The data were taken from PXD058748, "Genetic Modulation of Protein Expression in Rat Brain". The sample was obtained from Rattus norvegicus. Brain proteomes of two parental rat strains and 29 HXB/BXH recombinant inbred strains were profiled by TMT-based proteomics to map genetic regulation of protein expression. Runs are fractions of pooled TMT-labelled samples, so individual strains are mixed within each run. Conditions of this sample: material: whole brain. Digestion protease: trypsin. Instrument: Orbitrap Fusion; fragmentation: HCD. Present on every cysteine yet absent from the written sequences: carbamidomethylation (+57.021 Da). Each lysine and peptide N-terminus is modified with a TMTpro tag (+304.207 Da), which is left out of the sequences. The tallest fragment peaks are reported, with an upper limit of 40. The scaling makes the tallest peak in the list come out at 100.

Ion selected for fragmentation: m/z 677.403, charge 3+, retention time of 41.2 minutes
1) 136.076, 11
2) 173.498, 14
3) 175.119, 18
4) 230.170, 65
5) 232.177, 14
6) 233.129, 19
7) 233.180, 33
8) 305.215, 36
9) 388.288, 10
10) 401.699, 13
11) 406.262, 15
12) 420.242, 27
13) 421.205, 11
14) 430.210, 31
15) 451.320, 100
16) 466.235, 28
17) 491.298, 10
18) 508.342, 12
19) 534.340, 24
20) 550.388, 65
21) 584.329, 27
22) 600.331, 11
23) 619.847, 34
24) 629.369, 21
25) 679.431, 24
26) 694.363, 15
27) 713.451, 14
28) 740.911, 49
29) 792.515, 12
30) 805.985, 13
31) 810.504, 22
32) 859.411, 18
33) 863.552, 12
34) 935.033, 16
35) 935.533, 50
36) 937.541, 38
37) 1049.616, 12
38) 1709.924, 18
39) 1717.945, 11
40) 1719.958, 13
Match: DKEGEALEVK, very strong, 99%
Modified residues: only the fixed ones | Molecular formula: C71[13C]21H155N15[15N]6O28 | Bonds covered: 7 of 9 | From protein: Mitochondrial import receptor subunit TOM70 (Tomm70, Q75Q39) | Residues: 286-295 | Species: Rattus norvegicus | Observed mass: 2029.187 Da
Ion assignments: whole tag at 305.215, b1 at 420.242, y1 at 451.320, b3++ at 491.298, y2 at 550.388, b5++ at 584.329, b6++ at 619.847, y3 at 679.431, b8++ at 740.911, y4 at 792.515, y9++ at 805.985, y5 at 863.552, y7 at 1049.616